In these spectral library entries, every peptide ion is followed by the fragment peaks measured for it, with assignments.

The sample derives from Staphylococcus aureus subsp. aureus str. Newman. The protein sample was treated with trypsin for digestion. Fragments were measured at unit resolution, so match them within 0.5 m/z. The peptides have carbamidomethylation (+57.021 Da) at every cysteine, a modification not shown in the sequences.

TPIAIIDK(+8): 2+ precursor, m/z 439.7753
136.10 (rel. 11)
137.04 (rel. 23) <y1-H2O+>
153.14 (rel. 11)
155.15 (rel. 29) <y1+>
167.13 (rel. 17)
171.05 (rel. 69) <a2+>
181.33 (rel. 19)
183.15 (rel. 22)
185.07 (rel. 70)
199.04 (rel. 88) <b2+>
211.17 (rel. 17)
227.06 (rel. 10)
233.19 (rel. 16)
234.12 (rel. 13)
237.20 (rel. 12)
240.16 (rel. 14)
249.20 (rel. 11)
254.28 (rel. 17)
268.23 (rel. 16)
270.09 (rel. 31) <y2+>
293.89 (rel. 36)
295.16 (rel. 20)
308.22 (rel. 28)
312.27 (rel. 117) <b3+>
333.56 (rel. 26)
340.63 (rel. 85) <y6++>
352.01 (rel. 22)
364.38 (rel. 28)
383.26 (rel. 141) <y3+ or b4+>
389.20 (rel. 999) <y7++>
402.49 (rel. 41)
403.31 (rel. 41)
417.74 (rel. 119)
421.11 (rel. 93)
422.02 (rel. 53)
430.58 (rel. 486) <parent-H2O++>
478.23 (rel. 42)
479.00 (rel. 25)
495.57 (rel. 32)
496.36 (rel. 223) <y4+ or b5+>
507.62 (rel. 23)
511.40 (rel. 24)
523.62 (rel. 92)
557.77 (rel. 32)
566.43 (rel. 69)
567.40 (rel. 475) <y5+>
573.57 (rel. 71)
578.88 (rel. 33)
589.37 (rel. 65)
609.42 (rel. 51) <b6+>
614.38 (rel. 45)
618.44 (rel. 25)
623.23 (rel. 24)
659.37 (rel. 20)
666.39 (rel. 22)
679.48 (rel. 51)
680.46 (rel. 523) <y6+>
702.50 (rel. 17)
706.62 (rel. 16)
724.44 (rel. 62) <b7+>
727.56 (rel. 15)
742.48 (rel. 13)
777.45 (rel. 91) <y7+>
Confidence in the match: near certain, 99%